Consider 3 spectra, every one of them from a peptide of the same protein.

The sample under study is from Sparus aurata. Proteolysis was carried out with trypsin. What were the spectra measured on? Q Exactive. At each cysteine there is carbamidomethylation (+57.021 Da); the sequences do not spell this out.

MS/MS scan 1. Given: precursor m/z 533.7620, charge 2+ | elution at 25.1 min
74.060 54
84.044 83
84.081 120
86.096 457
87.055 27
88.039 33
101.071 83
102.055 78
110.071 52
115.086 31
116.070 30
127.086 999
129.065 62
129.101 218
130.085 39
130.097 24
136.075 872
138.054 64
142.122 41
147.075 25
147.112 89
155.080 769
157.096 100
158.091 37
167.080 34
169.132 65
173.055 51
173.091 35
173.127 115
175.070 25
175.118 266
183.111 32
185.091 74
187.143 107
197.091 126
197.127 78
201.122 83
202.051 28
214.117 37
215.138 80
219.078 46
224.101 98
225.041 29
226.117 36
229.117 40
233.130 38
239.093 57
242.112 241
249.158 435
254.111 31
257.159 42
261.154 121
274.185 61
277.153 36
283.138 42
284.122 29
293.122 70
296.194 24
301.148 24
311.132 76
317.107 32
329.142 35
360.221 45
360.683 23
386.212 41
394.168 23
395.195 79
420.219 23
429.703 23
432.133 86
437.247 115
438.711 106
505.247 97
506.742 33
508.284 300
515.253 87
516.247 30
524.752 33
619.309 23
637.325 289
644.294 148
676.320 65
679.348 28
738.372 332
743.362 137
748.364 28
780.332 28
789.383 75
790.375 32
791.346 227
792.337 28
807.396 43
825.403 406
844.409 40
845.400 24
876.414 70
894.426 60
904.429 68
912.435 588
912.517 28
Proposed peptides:
1. GPSSTEAYVR (confidence 0.99)
Peaks accounted for: Imm-T (74.060), Imm-E-H2O (84.044), Imm-E (102.055), a2+ (127.086), Imm-Y (136.075), internal SS-CO (147.075), b2+ (155.080), internal PS-CO (157.096), y1-NH3+ (158.091), internal PS-H2O (167.080), internal SS (175.070), y1+ (175.118), internal PS (185.091), a3+ (214.117), b3-H2O+ (224.101), b3+ (242.112), y2-NH3+ (257.159), y2+ (274.185), a4+ (301.148), b4-H2O+ (311.132), b4+ (329.142), y6-H2O++ (360.683), y3-NH3+ (420.219), y3+ (437.247), y9++ (505.247), y4+ (508.284), prec-H2O++ (524.752), y5-H2O+ (619.309), y5+ (637.325), y6+ (738.372), y7-H2O+ (807.396), y7+ (825.403), y8-H2O+ (894.426), y8+ (912.435)

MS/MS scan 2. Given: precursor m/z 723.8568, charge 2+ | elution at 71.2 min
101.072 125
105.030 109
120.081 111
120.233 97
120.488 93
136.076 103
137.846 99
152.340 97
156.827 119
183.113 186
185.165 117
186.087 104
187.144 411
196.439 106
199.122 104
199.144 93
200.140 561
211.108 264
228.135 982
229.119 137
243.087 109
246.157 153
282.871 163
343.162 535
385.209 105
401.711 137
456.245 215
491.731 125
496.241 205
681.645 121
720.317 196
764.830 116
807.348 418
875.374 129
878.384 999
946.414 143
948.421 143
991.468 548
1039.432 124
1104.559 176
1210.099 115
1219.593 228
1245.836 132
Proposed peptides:
1. NLDLIASSEEEAR (confidence 0.99)
Peaks accounted for: a2+ (200.140), b2-NH3+ (211.108), b2+ (228.135), internal LD (229.119), y2+ (246.157), b3+ (343.162), b4+ (456.245), y9++ (496.241), y6+ (720.317), y7+ (807.348), y8+ (878.384), y9+ (991.468), y10+ (1104.559), y11+ (1219.593)

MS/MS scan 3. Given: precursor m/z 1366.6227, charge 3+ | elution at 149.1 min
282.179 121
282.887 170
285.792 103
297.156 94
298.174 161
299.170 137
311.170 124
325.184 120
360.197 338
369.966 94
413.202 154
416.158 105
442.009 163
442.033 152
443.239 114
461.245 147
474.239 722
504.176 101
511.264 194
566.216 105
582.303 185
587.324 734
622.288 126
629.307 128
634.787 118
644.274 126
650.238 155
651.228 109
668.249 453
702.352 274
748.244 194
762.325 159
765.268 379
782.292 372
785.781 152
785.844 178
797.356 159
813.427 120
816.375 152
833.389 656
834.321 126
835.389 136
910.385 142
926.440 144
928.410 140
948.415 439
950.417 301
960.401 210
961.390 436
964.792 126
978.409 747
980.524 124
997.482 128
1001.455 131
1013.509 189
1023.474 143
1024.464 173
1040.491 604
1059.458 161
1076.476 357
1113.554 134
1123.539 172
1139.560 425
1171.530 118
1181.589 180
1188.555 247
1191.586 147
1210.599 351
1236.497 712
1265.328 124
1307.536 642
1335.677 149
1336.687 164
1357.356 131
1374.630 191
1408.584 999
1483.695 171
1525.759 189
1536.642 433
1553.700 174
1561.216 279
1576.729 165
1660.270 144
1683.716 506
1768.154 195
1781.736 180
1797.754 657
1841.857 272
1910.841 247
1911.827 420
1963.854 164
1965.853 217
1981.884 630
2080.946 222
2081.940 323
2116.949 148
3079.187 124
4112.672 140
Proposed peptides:
1. TDSSNYNPVPLWNAGCQIVALNFQTACQDMDLNQGR (confidence 0.99)
Peaks accounted for: internal ALN (299.170), internal NPV (311.170), y3+ (360.197), y4+ (474.239), internal PLWN (511.264), internal PLWNA (582.303), y5+ (587.324), b6-H2O+ (650.238), b6-NH3+ (651.228), b6+ (668.249), y6+ (702.352), b7-NH3+ (765.268), b7+ (782.292), y7+ (833.389), y8+ (948.415), a9+ (950.417), b9-H2O+ (960.401), b9-NH3+ (961.390), b9+ (978.409), y9-NH3+ (1059.458), y9+ (1076.476), b11-NH3+ (1171.530), b11+ (1188.555), y10+ (1236.497), y11+ (1307.536), b12+ (1374.630), y12+ (1408.584), y13+ (1536.642), y14+ (1683.716), y15+ (1797.754), y16+ (1910.841), y17-H2O+ (1963.854), y17+ (1981.884), y18+ (2080.946), y18+ isotope (2081.940), b19+ (2116.949)

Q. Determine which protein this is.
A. Phosphoinositide phospholipase C (PLCD1, A0A671YCM3).

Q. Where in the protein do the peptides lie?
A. NLDLIASSEEEAR (128-140), GPSSTEAYVR (342-351), TDSSNYNPVPLWNAGCQIVALNFQTACQDMDLNQGR (573-608).

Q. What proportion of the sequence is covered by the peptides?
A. 8%, that is 59 of 774 residues.